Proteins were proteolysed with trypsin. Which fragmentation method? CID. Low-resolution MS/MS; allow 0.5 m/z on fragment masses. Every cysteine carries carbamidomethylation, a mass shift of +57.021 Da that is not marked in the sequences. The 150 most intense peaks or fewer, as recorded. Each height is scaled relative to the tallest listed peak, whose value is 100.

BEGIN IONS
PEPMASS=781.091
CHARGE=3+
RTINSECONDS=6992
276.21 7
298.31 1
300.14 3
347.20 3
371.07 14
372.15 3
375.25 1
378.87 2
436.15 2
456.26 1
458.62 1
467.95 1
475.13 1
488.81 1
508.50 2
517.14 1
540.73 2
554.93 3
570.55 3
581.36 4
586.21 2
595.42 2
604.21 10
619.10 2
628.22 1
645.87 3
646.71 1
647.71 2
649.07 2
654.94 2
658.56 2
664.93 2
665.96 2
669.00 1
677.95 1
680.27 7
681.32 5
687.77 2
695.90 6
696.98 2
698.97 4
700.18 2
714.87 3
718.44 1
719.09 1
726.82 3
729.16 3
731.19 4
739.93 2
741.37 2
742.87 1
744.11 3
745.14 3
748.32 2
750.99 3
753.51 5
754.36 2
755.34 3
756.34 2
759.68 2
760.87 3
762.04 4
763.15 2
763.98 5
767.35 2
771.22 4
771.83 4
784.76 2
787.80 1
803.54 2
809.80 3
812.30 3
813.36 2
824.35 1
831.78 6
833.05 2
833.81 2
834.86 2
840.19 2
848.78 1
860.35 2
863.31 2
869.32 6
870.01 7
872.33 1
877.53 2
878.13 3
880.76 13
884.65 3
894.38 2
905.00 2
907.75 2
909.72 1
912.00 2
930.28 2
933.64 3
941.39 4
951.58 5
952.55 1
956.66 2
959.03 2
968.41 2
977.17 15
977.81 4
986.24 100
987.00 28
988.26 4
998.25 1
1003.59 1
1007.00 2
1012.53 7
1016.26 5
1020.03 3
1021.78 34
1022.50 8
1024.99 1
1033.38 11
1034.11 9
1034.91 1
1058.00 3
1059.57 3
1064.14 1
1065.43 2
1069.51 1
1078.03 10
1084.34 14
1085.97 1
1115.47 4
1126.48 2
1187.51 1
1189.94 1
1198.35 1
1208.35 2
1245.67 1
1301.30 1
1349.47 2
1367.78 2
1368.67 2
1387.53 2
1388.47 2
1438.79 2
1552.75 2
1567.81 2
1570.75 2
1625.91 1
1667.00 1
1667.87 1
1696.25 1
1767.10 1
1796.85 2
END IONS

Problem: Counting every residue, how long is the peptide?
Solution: A total of 23 residues.

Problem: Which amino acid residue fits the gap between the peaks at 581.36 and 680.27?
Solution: The gap equals 98.91 and corresponds to valine (V), which has a residue mass of 99.07.

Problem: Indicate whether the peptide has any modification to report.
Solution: Modifications to report: none.

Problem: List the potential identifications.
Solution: DALAPLVSLASSTVLEVAEQATR, probability 0.99

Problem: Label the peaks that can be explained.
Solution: 276.21 [y2], 300.14 [b3], 347.20 [y3], 371.07 [b4], 372.15 [b4 M+1], 581.36 [b6], 604.21 [y5], 680.27 [b7], 695.90 [y13++], 731.19 [y14++], 880.76 [y17++], 951.58 [b10], 952.55 [b10 M+1], 977.17 [y19-H2O++], 986.24 [y19++], 1021.78 [y20++], 1033.38 [b21++], 1078.03 [y21++], 1084.34 [b22++], 1115.47 [y10]

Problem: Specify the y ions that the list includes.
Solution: y2, y3, y5, y10, y13, y14, y17, y19, y20 and y21.

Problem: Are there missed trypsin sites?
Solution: None present.

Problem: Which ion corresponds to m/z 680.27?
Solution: The signal at m/z 680.27 corresponds to b7, namely the first 7 residues (DALAPLV), charge 1+.